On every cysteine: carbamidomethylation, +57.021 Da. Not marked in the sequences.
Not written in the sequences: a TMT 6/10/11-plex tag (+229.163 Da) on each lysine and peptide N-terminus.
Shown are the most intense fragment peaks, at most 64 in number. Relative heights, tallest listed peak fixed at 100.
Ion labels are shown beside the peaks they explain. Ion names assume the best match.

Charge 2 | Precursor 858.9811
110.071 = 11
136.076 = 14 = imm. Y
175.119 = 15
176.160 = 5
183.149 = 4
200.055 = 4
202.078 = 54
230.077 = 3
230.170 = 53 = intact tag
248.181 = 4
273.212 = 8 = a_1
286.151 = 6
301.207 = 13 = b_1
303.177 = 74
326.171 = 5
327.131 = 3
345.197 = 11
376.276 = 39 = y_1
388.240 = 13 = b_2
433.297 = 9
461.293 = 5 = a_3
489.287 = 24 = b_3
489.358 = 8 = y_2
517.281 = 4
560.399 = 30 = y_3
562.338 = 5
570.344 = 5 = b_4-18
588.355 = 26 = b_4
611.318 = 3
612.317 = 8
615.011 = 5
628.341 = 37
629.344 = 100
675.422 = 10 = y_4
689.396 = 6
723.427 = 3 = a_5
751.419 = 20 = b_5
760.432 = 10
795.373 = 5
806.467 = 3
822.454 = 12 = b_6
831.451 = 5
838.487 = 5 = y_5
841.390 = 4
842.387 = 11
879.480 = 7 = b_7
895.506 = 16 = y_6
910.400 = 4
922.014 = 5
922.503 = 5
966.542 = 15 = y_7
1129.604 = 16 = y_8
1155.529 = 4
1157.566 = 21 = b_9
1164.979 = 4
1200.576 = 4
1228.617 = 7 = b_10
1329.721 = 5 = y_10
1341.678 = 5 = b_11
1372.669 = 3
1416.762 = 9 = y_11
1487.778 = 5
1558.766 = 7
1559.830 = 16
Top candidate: ASTVYAGYDALK 99%
PTMs: only the fixed ones | Elemental formula: C73[13C]8H127N15[15N]2O23 | Mass error: -1.4 ppm | Cleavages seen: 11 of 11 | Neutral mass: 1715.948 Da | Order not fixed by the main ion series: none
Apparently also in the isolation window: DATYDDMLEGK/2 at m/z 858.43, with 433.297 is y_2 | 517.281 is b_3 | 562.338 is y_3 | 795.373 is b_5 | 806.467 is y_5 | 910.400 is b_6

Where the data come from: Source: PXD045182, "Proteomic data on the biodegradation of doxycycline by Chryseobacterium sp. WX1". The sample under study is from Chryseobacterium sp. P567. Experimental condition: strain: WX1; material: cells; time: 24 h; medium: doxycycline degradation medium. Digestion: trypsin. Peptides were fragmented with HCD and the spectra were recorded on Orbitrap Exploris 480.